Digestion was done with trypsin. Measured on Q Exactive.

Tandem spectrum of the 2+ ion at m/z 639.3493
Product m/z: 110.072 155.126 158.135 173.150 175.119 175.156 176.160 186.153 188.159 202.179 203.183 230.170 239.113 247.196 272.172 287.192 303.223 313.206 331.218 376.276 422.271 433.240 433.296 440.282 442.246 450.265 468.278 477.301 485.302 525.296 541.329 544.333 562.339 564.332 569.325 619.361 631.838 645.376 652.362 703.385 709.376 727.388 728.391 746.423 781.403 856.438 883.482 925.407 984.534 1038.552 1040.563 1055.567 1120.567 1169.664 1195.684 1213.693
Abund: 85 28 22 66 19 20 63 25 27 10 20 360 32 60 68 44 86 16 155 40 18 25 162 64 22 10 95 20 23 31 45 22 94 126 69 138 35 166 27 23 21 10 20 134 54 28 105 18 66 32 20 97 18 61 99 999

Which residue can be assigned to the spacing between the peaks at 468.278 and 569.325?
It works out to 101.047, which fits threonine (T) (residue mass 101.048).

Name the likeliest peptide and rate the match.
- [+229.1629]-THTM[+15.9949]EGK[+229.1629] (99%)

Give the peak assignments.
* 376.28 = y1
* 433.30 = y2
* 562.34 = y3
* 709.38 = y4
* 331.22 = b1
* 468.28 = b2
* 569.33 = b3
* 544.33 = y3-H2O
* 645.38 = y4-CH4SO
* 746.42 = y5-CH4SO
* 883.48 = y6-CH4SO
* 450.27 = b2-H2O
* 652.36 = b4-CH4SO
* 781.40 = b5-CH4SO
* 303.22 = a1
* 440.28 = a2
* 541.33 = a3
* 110.07 = imm. H
* 230.17 = intact tag

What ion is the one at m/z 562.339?
The signal at m/z 562.339 corresponds to y3, namely the last 3 residues (EGK), charge 1+.

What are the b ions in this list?
b1, b2 and b3.

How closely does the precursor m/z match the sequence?
That is an error of -0.8 ppm, since the calculated m/z is 639.3498.